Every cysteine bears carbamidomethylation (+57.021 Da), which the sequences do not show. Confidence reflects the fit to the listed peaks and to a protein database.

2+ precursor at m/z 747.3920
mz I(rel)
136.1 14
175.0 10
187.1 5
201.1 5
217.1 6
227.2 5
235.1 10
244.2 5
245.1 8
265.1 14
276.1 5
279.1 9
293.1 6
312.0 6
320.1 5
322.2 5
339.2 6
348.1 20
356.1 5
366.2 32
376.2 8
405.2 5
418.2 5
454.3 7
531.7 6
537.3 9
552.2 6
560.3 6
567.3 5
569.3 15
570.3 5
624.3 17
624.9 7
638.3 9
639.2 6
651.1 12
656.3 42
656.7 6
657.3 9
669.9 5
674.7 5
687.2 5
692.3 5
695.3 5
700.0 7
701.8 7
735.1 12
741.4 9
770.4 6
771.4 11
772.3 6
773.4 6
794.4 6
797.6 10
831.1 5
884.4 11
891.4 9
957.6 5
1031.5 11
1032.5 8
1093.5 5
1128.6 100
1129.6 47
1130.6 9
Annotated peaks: 175.0 [y1], 276.1 [y2], 569.3 [y5], 656.3 [y6], 771.4 [y7], 884.4 [y8], 1031.5 [y9], 1128.6 [y10], 366.2 [b3], 552.2 [y5-NH3], 638.3 [y6-H2O], 624.3 [y11-H2O++], 348.1 [b3-H2O], 201.1 [a2], 570.3 [y5 isotope], 772.3 [y7 isotope], 1032.5 [y9 isotope], 1129.6 [y10 isotope]
First choice: DLHPFIDSPPVTR
How sure: 0.99
Elemental formula: C68H104N18O20
Mass error: +1.4 ppm
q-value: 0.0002
Protein: Uncharacterized AAA domain-containing protein ycf46 (Tery_1047, Q117A5)
Location: 92-104
Protein's organism: Trichodesmium erythraeum
Residues whose order the peaks leave open: D1-H3, P9-V11

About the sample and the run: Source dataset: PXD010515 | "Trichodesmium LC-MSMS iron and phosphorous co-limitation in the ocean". Source organism: Trichodesmium erythraeum IMS101. Experimental condition: strain: IMS101. The proteins underwent trypsin digestion. Measurements were performed with Orbitrap Fusion as the instrument. Fragment masses are of low resolution, good to about 0.5 m/z.